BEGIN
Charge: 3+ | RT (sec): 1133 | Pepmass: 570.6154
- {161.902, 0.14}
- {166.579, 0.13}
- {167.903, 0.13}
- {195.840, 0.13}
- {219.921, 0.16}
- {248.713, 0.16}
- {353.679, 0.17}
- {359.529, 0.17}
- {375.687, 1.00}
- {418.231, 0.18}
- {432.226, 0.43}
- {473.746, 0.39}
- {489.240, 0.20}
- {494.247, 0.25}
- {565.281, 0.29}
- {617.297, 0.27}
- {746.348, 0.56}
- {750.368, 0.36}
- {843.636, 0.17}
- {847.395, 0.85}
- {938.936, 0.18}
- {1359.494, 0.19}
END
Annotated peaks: y7+ = 750.368, y7++ = 375.687, y8++ +L = 432.226, b7+ = 847.395
Candidate: NPFYPIDLLGFHGYG
Certainty: low, 40%
Runners-up: other (low, 60%)
Observed mass: 1708.824 Da

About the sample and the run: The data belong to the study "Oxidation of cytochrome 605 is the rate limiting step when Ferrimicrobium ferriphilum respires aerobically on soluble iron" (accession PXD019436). The sample material stems from Ferrimicrobium acidiphilum DSM 19497. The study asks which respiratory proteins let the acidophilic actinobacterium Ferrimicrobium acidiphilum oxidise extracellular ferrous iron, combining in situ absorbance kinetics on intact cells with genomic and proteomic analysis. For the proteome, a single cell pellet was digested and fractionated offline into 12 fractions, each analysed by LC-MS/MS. Experimental condition: strain: DSM 19497; material: cells. The enzyme used for digestion was trypsin. Mass spectrometer: Orbitrap Fusion. Fragmentation method: HCD.